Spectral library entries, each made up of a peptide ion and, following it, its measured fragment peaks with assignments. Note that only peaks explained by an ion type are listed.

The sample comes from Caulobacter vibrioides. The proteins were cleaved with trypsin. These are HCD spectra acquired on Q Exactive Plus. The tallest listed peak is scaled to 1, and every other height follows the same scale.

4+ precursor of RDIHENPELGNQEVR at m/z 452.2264
158.09, 0.033 <y1-NH3+>; 172.07, 0.026 <int GN>; 175.12, 0.378 <y1+>; 199.11, 0.046 <int PE-CO>
227.10, 0.128 <int PE>; 257.14, 0.029 <y4-H2O++>; 261.64, 0.036 <b4++>; 272.14, 0.041 <b2+>
274.19, 0.315 <y2+>; 326.16, 0.084 <b5++>; 340.19, 0.031 <int PEL>; 383.19, 1.000 <b6++>
385.22, 0.068 <b3+>; 403.23, 0.211 <y3+>; 431.71, 0.175 <b7++>; 496.23, 0.430 <b8++>
514.27, 0.043 <y4-NH3+>; 522.28, 0.086 <b4+>; 531.29, 0.110 <y4+>; 552.77, 0.038 <b9++>
651.32, 0.091 <b5+>; 685.33, 0.085 <y6-NH3+>; 702.35, 0.040 <y6+>; 765.36, 0.201 <b6+>
ID confidence: 99%

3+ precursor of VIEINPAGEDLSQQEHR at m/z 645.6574
141.10, 0.090 <int PA-CO>; 169.10, 0.086 <int PA>; 175.12, 0.173 <y1+>; 185.16, 1.000 <a2+>
212.10, 0.091 <int NP>; 213.16, 0.493 <b2+>; 215.14, 0.196 <int IE-CO>; 226.12, 0.044 <int PAG>
228.13, 0.046 <int IN>; 243.13, 0.139 <int IE>; 312.18, 0.151 <y2+>; 339.17, 0.128 <int EIN-H2O>
342.20, 0.235 <b3+>; 355.16, 0.036 <int PAGE>; 357.18, 0.093 <int EIN>; 441.22, 0.050 <y3+>
599.77, 0.154 <y10++>; 674.82, 0.048 <y12-H2O++>; 683.82, 0.728 <y12++>; 697.33, 0.044 <y5+>
740.85, 0.169 <y13++>; 784.37, 0.284 <y6+>; 852.90, 0.043 <y15-H2O++>; 897.45, 0.152 <y7+>
1012.48, 0.100 <y8+>; 1141.52, 0.034 <y9+>; 1198.54, 0.304 <y10+>; 1269.58, 0.095 <y11+>
1366.64, 0.223 <y12+>
ID confidence: 99%